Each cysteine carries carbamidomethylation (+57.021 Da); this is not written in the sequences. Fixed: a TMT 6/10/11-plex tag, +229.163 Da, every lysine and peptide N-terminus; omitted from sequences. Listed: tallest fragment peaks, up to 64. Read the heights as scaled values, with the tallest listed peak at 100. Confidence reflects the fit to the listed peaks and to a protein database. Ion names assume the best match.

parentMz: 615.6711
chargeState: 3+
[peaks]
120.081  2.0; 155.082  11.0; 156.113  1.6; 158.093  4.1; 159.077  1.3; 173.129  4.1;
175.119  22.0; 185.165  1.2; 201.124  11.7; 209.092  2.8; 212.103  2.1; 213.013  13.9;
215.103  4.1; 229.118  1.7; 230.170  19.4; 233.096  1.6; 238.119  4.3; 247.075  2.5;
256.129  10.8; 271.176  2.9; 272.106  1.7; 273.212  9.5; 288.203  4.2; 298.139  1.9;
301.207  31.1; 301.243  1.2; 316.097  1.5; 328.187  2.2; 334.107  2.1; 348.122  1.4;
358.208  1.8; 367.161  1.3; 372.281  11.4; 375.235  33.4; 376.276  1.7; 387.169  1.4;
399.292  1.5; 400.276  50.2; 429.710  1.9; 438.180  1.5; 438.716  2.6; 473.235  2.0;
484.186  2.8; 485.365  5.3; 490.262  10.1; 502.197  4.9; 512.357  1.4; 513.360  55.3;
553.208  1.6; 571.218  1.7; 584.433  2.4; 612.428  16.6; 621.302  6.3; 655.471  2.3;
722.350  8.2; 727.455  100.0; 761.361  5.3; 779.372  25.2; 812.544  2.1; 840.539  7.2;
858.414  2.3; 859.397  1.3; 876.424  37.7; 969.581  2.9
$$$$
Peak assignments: 155.082 (internal PG), 158.093 (y1-NH3), 159.077 (internal GT), 173.129 (internal SI-CO), 175.119 (y1), 201.124 (internal SI), 215.103 (internal VD), 229.118 (internal DL), 230.170 (tag ion), 233.096 (internal TM), 238.119 (internal PGT-H2O), 247.075 (internal MD), 256.129 (internal PGT), 271.176 (y2-NH3), 273.212 (a1), 288.203 (y2), 301.207 (b1), 316.097 (internal MDS-H2O), 328.187 (internal LVD), 334.107 (internal MDS), 348.122 (internal TMD), 358.208 (y3-NH3), 372.281 (a2), 375.235 (y3), 387.169 (internal PGTM), 400.276 (b2), 429.710 (y8-H2O²⁺), 438.716 (y8²⁺), 473.235 (y4-NH3), 485.365 (a3), 490.262 (y4), 502.197 (internal PGTMD), 513.360 (b3), 584.433 (a4), 612.428 (b4), 621.302 (y5), 722.350 (y6), 727.455 (b5), 761.361 (y7-H2O), 779.372 (y7), 812.544 (a6), 840.539 (b6), 858.414 (y8-H2O), 859.397 (y8-NH3), 876.424 (y8), 969.581 (b7)
Proposed peptides:
1) AVLVDLEPGTMDSIR (prob. 0.99)
Modifications: only the fixed ones | Elemental formula: C77[13C]4H138N19[15N]O26S | Calculated mass: 1843.9916 Da | Precursor error: -0.1 ppm | Explained intensity: 93% | Bond coverage: 14 of 14 | Observed mass: 1843.991 Da | Order not fixed by the main ion series: none

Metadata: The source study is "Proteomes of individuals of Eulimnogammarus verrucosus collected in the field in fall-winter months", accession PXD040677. Sample conditions: organism: Eulimnogammarus verrucosus; material: whole body; setting: lake littoral, field collected. Enzyme used for proteolysis: trypsin. Instrument = Q Exactive HF. Multiply charged fragments may be listed at their singly charged m/z, since the data were charge-deconvoluted.